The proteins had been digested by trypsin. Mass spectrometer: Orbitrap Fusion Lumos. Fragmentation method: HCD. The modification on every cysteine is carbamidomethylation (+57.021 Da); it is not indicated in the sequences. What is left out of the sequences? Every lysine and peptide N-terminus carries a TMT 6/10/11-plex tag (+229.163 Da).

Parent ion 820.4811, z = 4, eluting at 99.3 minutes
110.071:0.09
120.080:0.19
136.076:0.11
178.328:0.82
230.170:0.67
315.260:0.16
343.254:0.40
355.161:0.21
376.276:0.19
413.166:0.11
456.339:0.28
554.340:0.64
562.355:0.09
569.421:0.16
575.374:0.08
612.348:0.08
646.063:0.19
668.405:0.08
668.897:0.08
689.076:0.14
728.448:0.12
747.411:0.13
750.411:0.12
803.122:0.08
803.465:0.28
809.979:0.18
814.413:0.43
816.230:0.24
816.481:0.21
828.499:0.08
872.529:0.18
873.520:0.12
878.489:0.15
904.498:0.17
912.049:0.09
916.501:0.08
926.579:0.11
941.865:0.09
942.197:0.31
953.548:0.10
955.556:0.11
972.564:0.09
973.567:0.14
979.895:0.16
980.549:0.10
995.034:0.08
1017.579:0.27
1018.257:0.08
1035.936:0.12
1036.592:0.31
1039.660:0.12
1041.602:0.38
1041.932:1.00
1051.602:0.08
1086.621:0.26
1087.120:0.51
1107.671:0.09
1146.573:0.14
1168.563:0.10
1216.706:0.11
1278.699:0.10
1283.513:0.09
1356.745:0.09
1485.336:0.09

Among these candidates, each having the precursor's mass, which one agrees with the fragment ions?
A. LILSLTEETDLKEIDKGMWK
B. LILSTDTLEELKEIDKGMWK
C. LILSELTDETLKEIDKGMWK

Answer: B

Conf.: very high
Identified fragments: 230.170 [tag ion], 315.260 [a1], 343.254 [b1], 376.276 [y1], 456.339 [b2], 554.340 [y5^2], 562.355 [y2], 569.421 [b3], 668.405 [y7^2], 750.411 [y4], 803.122 [y14^3], 816.230 [precursor-NH3^4], 816.481 [precursor-NH3^4 isotope], 872.529 [b6], 941.865 [y18^3], 955.556 [b7-H2O], 972.564 [b13^2], 973.567 [b7], 1086.621 [b15^2], 1087.120 [b15^2 isotope], 1107.671 [y5]